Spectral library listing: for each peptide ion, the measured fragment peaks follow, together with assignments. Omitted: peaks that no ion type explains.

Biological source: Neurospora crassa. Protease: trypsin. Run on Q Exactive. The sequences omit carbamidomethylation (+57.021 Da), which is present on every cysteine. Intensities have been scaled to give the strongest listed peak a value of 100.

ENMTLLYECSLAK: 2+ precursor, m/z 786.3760
* mz: 244.09 | h: 100 | label: b2
* mz: 870.41 | h: 89 | label: y7
* mz: 226.08 | h: 83 | label: b2-H2O
* mz: 983.49 | h: 57 | label: y8
* mz: 458.17 | h: 53 | label: b4-H2O
* mz: 578.30 | h: 41 | label: y5
* mz: 129.10 | h: 39 | label: y1-H2O
* mz: 218.15 | h: 37 | label: y2
* mz: 707.34 | h: 36 | label: y6
* mz: 418.27 | h: 32 | label: y4
* mz: 1096.58 | h: 30 | label: y9
* mz: 104.05 | h: 28 | label: immonium M
* mz: 216.10 | h: 28 | label: a2
* mz: 102.06 | h: 26 | label: a1
* mz: 357.12 | h: 25 | label: b3-H2O
* mz: 187.15 | h: 24 | label: int TL-CO
* mz: 136.08 | h: 24 | label: immonium Y
* mz: 147.11 | h: 23 | label: y1
* mz: 215.14 | h: 22 | label: int TL
* mz: 227.18 | h: 21 | label: int LL
* mz: 331.23 | h: 21 | label: y3
* mz: 375.13 | h: 19 | label: b3
* mz: 199.18 | h: 19 | label: int LL-CO
* mz: 453.14 | h: 18 | label: int YEC
* mz: 293.11 | h: 18 | label: int YE
* mz: 361.15 | h: 17 | label: int CSL
* mz: 215.09 | h: 17 | label: int MT-H2O
* mz: 1197.61 | h: 15 | label: y10
* mz: 343.14 | h: 14 | label: int CSL-H2O
* mz: 233.10 | h: 14 | label: int MT
* mz: 130.09 | h: 14 | label: y1-NH3
* mz: 249.16 | h: 13 | label: int LY-CO
* mz: 277.16 | h: 11 | label: int LY
ID confidence: near certain

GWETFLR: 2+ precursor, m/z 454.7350
* mz: 216.11 | h: 100 | label: a2
* mz: 665.36 | h: 93 | label: y5
* mz: 120.08 | h: 85 | label: immonium F
* mz: 175.12 | h: 67 | label: y1
* mz: 536.32 | h: 61 | label: y4
* mz: 244.11 | h: 50 | label: b2
* mz: 647.35 | h: 33 | label: y5-H2O
* mz: 159.09 | h: 18 | label: immonium W
* mz: 271.18 | h: 18 | label: y2-NH3
* mz: 102.06 | h: 16 | label: immonium E
* mz: 435.27 | h: 14 | label: y3
* mz: 233.16 | h: 14 | label: int FL-CO
* mz: 249.12 | h: 13 | label: int TF
* mz: 288.20 | h: 13 | label: y2
* mz: 158.09 | h: 13 | label: y1-NH3
* mz: 418.25 | h: 8 | label: y3-NH3
* mz: 261.16 | h: 7 | label: int FL
* mz: 112.09 | h: 7 | label: immonium R-NH3
* mz: 221.13 | h: 6 | label: int TF-CO
ID confidence: near certain

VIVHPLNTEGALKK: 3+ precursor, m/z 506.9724
* mz: 110.07 | h: 100 | label: immonium H
* mz: 129.10 | h: 86 | label: y1-H2O
* mz: 185.16 | h: 68 | label: a2
* mz: 147.11 | h: 28 | label: y1
* mz: 213.16 | h: 27 | label: b2
* mz: 1070.62 | h: 20 | label: y10
* mz: 516.35 | h: 14 | label: y5
* mz: 350.22 | h: 13 | label: int IVH
* mz: 449.29 | h: 11 | label: b4
* mz: 275.21 | h: 10 | label: y2
* mz: 102.06 | h: 9 | label: immonium E
* mz: 645.39 | h: 8 | label: y6
* mz: 130.09 | h: 8 | label: y1-NH3
* mz: 1053.60 | h: 7 | label: y10-NH3
* mz: 325.19 | h: 7 | label: int PLN
* mz: 860.48 | h: 4 | label: y8
* mz: 773.47 | h: 4 | label: b7
* mz: 1052.59 | h: 4 | label: y10-H2O
* mz: 604.35 | h: 4 | label: y11(2+)
* mz: 535.81 | h: 3 | label: y10(2+)
ID confidence: near certain

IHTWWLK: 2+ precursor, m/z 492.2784
* mz: 147.11 | h: 100 | label: y1
* mz: 110.07 | h: 86 | label: immonium H
* mz: 129.10 | h: 85 | label: y1-H2O
* mz: 130.09 | h: 57 | label: y1-NH3
* mz: 251.15 | h: 57 | label: b2
* mz: 288.14 | h: 38 | label: int TW
* mz: 159.09 | h: 29 | label: immonium W
* mz: 260.20 | h: 23 | label: y2
* mz: 426.73 | h: 21 | label: y6-H2O(2+)
* mz: 446.28 | h: 18 | label: y3
* mz: 733.41 | h: 16 | label: y5
* mz: 223.16 | h: 16 | label: a2
* mz: 474.21 | h: 15 | label: int TWW
* mz: 239.12 | h: 13 | label: int HT
* mz: 435.73 | h: 12 | label: y6(2+)
* mz: 706.34 | h: 10 | label: b5-H2O
* mz: 272.18 | h: 9 | label: int WL-CO
* mz: 260.14 | h: 8 | label: int TW-CO
* mz: 352.20 | h: 8 | label: b3
* mz: 611.28 | h: 7 | label: int HTWW
* mz: 373.17 | h: 7 | label: int WW
* mz: 632.36 | h: 7 | label: y4
* mz: 425.19 | h: 7 | label: int HTW
* mz: 334.19 | h: 5 | label: b3-H2O
* mz: 345.17 | h: 5 | label: int WW-CO
* mz: 407.18 | h: 5 | label: int HTW-H2O
* mz: 300.17 | h: 4 | label: int WL
* mz: 242.19 | h: 3 | label: y2-H2O
* mz: 520.27 | h: 2 | label: b4-H2O
* mz: 101.11 | h: 2 | label: immonium K
ID confidence: near certain

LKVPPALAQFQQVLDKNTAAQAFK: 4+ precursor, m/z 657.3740
* mz: 129.10 | h: 100 | label: y1-H2O
* mz: 120.08 | h: 68 | label: immonium F
* mz: 606.40 | h: 43 | label: b6
* mz: 294.18 | h: 30 | label: y2
* mz: 101.07 | h: 30 | label: immonium Q
* mz: 200.10 | h: 27 | label: int AQ
* mz: 379.24 | h: 27 | label: int PPAL
* mz: 266.15 | h: 26 | label: int PPA
* mz: 242.19 | h: 25 | label: b2
* mz: 365.22 | h: 25 | label: y3
* mz: 341.26 | h: 23 | label: b3
* mz: 147.11 | h: 22 | label: y1
* mz: 564.32 | h: 22 | label: y5
* mz: 276.14 | h: 20 | label: int QF
* mz: 404.19 | h: 19 | label: int QFQ
* mz: 719.48 | h: 19 | label: b7
* mz: 635.35 | h: 18 | label: y6
* mz: 1206.65 | h: 17 | label: y11
* mz: 256.17 | h: 17 | label: int ALA
* mz: 850.45 | h: 16 | label: y8
* mz: 130.09 | h: 16 | label: y1-NH3
* mz: 1093.57 | h: 16 | label: y10
* mz: 736.40 | h: 15 | label: y7
* mz: 578.33 | h: 15 | label: int PPALAQ
* mz: 353.22 | h: 14 | label: int PALA
* mz: 978.54 | h: 13 | label: y9
* mz: 772.91 | h: 12 | label: y14-NH3(2+)
* mz: 169.10 | h: 11 | label: int PA
* mz: 855.46 | h: 11 | label: y15(2+)+i
* mz: 257.12 | h: 10 | label: int QQ
* mz: 323.24 | h: 8 | label: b3-H2O
* mz: 282.18 | h: 8 | label: int PAL
* mz: 910.47 | h: 8 | label: y16-NH3(2+)
* mz: 351.24 | h: 8 | label: b7-H2O(2+)
* mz: 854.95 | h: 8 | label: y15(2+)
* mz: 918.58 | h: 8 | label: b9
* mz: 790.52 | h: 8 | label: b8
* mz: 244.13 | h: 8 | label: int DK
* mz: 708.89 | h: 8 | label: y13-NH3(2+)
* mz: 1305.74 | h: 7 | label: y12
* mz: 603.83 | h: 7 | label: y11(2+)
* mz: 547.28 | h: 7 | label: y10(2+)
* mz: 276.17 | h: 7 | label: y2-H2O
* mz: 271.14 | h: 7 | label: int AAQ
* mz: 493.27 | h: 6 | label: y4
ID confidence: near certain

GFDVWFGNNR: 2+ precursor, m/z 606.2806
* mz: 120.08 | h: 100 | label: immonium F
* mz: 793.38 | h: 100 | label: y6
* mz: 177.10 | h: 99 | label: a2
* mz: 320.12 | h: 91 | label: b3
* mz: 205.10 | h: 63 | label: b2
* mz: 175.12 | h: 53 | label: y1
* mz: 460.23 | h: 43 | label: y4
* mz: 159.09 | h: 40 | label: immonium W
* mz: 892.45 | h: 15 | label: y7
* mz: 1007.47 | h: 13 | label: y8
* mz: 590.27 | h: 12 | label: y5-NH3
* mz: 158.09 | h: 12 | label: y1-NH3
* mz: 263.10 | h: 11 | label: int FD
* mz: 443.20 | h: 10 | label: y4-NH3
* mz: 776.34 | h: 10 | label: y6-NH3
* mz: 286.15 | h: 8 | label: int VW
* mz: 272.13 | h: 7 | label: y2-NH3
ID confidence: near certain